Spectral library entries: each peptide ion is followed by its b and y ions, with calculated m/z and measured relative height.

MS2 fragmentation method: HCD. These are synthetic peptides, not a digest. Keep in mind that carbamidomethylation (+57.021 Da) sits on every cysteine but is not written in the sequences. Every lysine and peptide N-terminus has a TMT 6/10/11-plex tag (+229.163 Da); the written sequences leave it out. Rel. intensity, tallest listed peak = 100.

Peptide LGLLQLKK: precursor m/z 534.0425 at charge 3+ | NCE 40
343.25   63 b(1) / 367.27   10 y(2) 2+ /
376.28   100 y(1) / 400.28   47 b(2) /
423.81   18 y(3) 2+ / 487.84   31 y(4) 2+ /
513.36   80 b(3) / 544.38   34 y(5) 2+ /
600.93   17 y(6) 2+ / 612.93   20 b(7) 2+ /
626.44   51 b(4) / 629.44   86 y(7) 2+ /
733.53   26 y(2) / 754.50   58 b(5) /
846.62   24 y(3) / 867.59   25 b(6) /
974.68   21 y(4) / 1087.76   23 y(5) /
1200.84   2 y(6) / 1257.87   6 y(7)

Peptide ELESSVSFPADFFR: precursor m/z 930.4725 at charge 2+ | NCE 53
175.12   62 y(1) / 322.19   11 y(2) /
359.21   100 b(1) / 469.26   29 y(3) /
472.30   31 b(2) / 584.28   2 y(4) /
601.34   37 b(3) / 688.37   22 b(4) /
752.37   2 y(6) / 775.40   16 b(5) /
874.47   2 b(6) / 961.50   2 b(7) /
1085.54   1 y(9)

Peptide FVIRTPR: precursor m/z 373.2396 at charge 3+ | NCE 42
136.59   2 y(2) 2+ / 175.12   55 y(1) /
265.16   2 y(4) 2+ / 272.17   34 y(2) /
321.71   4 y(5) 2+ / 371.24   10 y(6) 2+ /
373.22   7 y(3) / 373.25   11 b(4) 2+ /
377.24   100 b(1) / 423.77   1 b(5) 2+ /
476.31   33 b(2) / 589.39   5 b(3)

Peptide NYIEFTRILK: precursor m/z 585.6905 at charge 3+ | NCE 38
344.21   38 b(1) / 376.28   84 y(1) /
379.78   6 y(4) 2+ / 430.30   7 y(5) 2+ /
489.36   96 y(2) / 503.83   91 y(6) 2+ /
507.28   55 b(2) / 568.36   15 y(7) 2+ /
577.31   52 b(7) 2+ / 602.44   77 y(3) /
620.36   53 b(3) / 624.90   15 y(8) 2+ /
633.86   9 b(8) 2+ / 690.40   17 b(9) 2+ /
706.43   34 y(9) 2+ / 749.40   100 b(4) /
758.54   3 y(4) / 859.59   4 y(5) /
896.47   22 b(5) / 997.52   7 b(6) /
1006.66   3 y(6) / 1135.70   4 y(7)

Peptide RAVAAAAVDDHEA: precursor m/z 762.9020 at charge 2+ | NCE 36
356.16   16 y(3) / 385.25   5 b(6) 2+ /
386.27   4 b(1) / 420.77   13 b(7) 2+ /
470.30   4 b(8) 2+ / 471.18   4 y(4) /
527.81   20 b(9) 2+ / 585.33   100 b(10) 2+ /
586.21   6 y(5) / 653.86   24 b(11) 2+ /
718.38   20 b(12) 2+ / 769.49   7 b(6) /
840.53   10 b(7) / 939.59   4 b(8) /
1054.62   23 b(9) / 1169.65   44 b(10)

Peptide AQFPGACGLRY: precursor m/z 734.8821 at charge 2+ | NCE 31
182.08   6 y(1) / 301.21   31 b(1) /
338.18   4 y(2) / 429.27   58 b(2) /
576.33   71 b(3) / 644.35   48 b(10) 2+ /
668.32   5 y(5) / 730.41   19 b(5) /
796.38   11 y(7) / 801.45   25 b(6) /
893.43   100 y(8) / 961.48   13 b(7) /
1018.50   26 b(8) / 1040.50   40 y(9) /
1131.58   12 b(9) / 1168.56   45 y(10)

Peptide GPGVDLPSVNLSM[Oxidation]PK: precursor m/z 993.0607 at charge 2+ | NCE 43
287.19   21 b(1) / 376.28   15 y(1) /
384.24   2 b(2) / 441.27   16 b(3) /
473.33   56 y(2) / 540.33   14 b(4) /
620.36   1 y(3) / 655.36   100 b(5) /
707.40   1 y(4) / 768.45   23 b(6) /
865.50   2 b(7) / 934.52   4 y(6) /
952.53   5 b(8) / 1033.59   2 y(7) /
1051.60   3 b(9) / 1165.64   5 b(10) /
1278.73   1 b(11) / 1365.76   1 b(12)

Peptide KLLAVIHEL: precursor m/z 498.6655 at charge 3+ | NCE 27
261.14   4 y(2) / 294.22   1 b(1) 2+ /
398.20   11 y(3) / 407.30   3 b(3) 2+ /
442.82   6 b(4) 2+ / 492.35   40 b(5) 2+ /
548.90   100 b(6) 2+ / 617.43   26 b(7) 2+ /
681.95   1 b(8) 2+ / 983.70   1 b(5) /
1096.79   4 b(6)

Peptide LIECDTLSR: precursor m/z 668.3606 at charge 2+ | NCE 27
175.12   25 y(1) / 262.15   4 y(2) /
343.25   36 b(1) / 375.24   4 y(3) /
456.34   20 b(2) / 476.28   100 y(4) /
585.38   20 b(3) / 591.31   3 y(5) /
745.41   4 b(4) / 751.34   11 y(6) /
860.44   61 b(5) / 880.38   11 y(7) /
961.49   11 b(6) / 993.47   19 y(8) /
1074.57   8 b(7) / 1161.60   8 b(8)

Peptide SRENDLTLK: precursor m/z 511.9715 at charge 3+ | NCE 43
237.16   8 b(2) 2+ / 301.68   4 b(3) 2+ /
317.20   6 b(1) / 358.70   10 b(4) 2+ /
376.28   64 y(1) / 416.21   100 b(5) 2+ /
472.75   7 b(6) 2+ / 489.36   40 y(2) /
523.28   11 b(7) 2+ / 579.82   2 b(8) 2+ /
590.41   38 y(3) / 602.35   2 b(3) /
703.49   19 y(4) / 716.39   3 b(4) /
818.52   2 y(5) / 831.42   16 b(5) /
932.56   1 y(6) / 944.50   2 b(6) /
1045.55   2 b(7) / 1061.60   1 y(7) /
1158.63   1 b(8)

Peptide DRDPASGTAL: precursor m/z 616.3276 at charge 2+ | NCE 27
132.10   1 y(1) / 203.14   1 y(2) /
345.20   1 b(1) / 392.71   1 b(5) 2+ /
436.23   1 b(6) 2+ / 448.24   1 y(5) /
464.74   1 b(7) 2+ / 515.26   1 b(8) 2+ /
550.78   1 b(9) 2+ / 616.33   100 b(3) /
784.42   1 b(5) / 887.46   1 y(9) /
1029.52   1 b(8)

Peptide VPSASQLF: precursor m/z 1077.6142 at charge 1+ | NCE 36
166.09   4 y(1) / 279.17   3 y(2) /
329.24   100 b(1) / 426.29   4 b(2) /
513.32   12 b(3) / 671.39   9 b(5) /
749.38   4 y(7) / 799.45   10 b(6) /
912.54   2 b(7)

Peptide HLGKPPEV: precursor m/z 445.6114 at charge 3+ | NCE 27
118.09   2 y(1) / 269.17   2 b(3) 2+ /
344.18   7 y(3) / 367.23   7 b(1) /
441.23   30 y(4) / 447.80   100 b(4) 2+ /
480.31   1 b(2) / 484.80   1 y(7) 2+ /
496.33   7 b(5) 2+ / 537.33   1 b(3) /
609.37   13 b(7) 2+

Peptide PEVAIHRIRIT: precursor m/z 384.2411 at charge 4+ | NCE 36
120.07   2 y(1) / 233.15   1 y(2) /
327.22   3 b(1) / 329.72   2 y(5) 2+ /
389.25   3 y(3) / 398.25   21 y(6) 2+ /
454.79   30 y(7) 2+ / 456.27   100 b(2) /
490.31   72 y(8) 2+ / 502.33   7 y(4) /
539.85   13 y(9) 2+ / 555.33   13 b(3) /
604.37   2 y(10) 2+ / 626.37   4 b(4)